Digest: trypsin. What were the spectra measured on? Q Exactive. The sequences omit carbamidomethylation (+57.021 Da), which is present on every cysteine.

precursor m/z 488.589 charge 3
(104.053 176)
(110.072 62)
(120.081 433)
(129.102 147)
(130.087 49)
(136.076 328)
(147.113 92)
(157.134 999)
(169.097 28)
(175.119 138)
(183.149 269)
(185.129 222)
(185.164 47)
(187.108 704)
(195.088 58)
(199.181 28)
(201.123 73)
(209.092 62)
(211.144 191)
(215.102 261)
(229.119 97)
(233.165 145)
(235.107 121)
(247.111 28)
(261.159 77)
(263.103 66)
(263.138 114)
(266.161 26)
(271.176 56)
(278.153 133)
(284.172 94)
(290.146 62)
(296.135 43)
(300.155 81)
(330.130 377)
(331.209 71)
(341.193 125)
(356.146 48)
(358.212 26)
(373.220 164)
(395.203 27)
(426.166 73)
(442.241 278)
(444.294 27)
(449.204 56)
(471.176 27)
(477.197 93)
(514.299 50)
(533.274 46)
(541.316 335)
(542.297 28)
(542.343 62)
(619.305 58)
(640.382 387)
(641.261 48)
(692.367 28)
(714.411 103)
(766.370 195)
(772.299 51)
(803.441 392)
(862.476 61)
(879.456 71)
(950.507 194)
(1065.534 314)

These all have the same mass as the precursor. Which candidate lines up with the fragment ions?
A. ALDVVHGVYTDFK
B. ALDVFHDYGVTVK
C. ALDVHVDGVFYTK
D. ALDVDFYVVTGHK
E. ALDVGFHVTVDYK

Choice D, ALDVDFYVVTGHK. Matched b and y ions per candidate: 6 for A, 5 for B, 5 for C, 11 for D and 5 for E.

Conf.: almost certain, 99%
Peak identities: imm H = 110.072; imm F = 120.081; y1-H2O = 129.102; y1-NH3 = 130.087; imm Y = 136.076; y1 = 147.113; a2 = 157.134; b2 = 185.129; int. DV-CO = 187.108; int. GH = 195.088; int. VT = 201.123; int. DV = 215.102; int. LD = 229.119; int. DF-CO = 235.107; int. DF = 263.103; int. YV = 263.138; y2-H2O = 266.161; y2 = 284.172; int. TGH = 296.135; b3 = 300.155; int. DVD = 330.130; y3 = 341.193; int. VTGH = 395.203; int. DFY = 426.166; y4 = 442.241; int. DVDF = 477.197; y9(2+) = 533.274; y6 = 640.382; y7 = 803.441; y8 = 950.507; y9 = 1065.534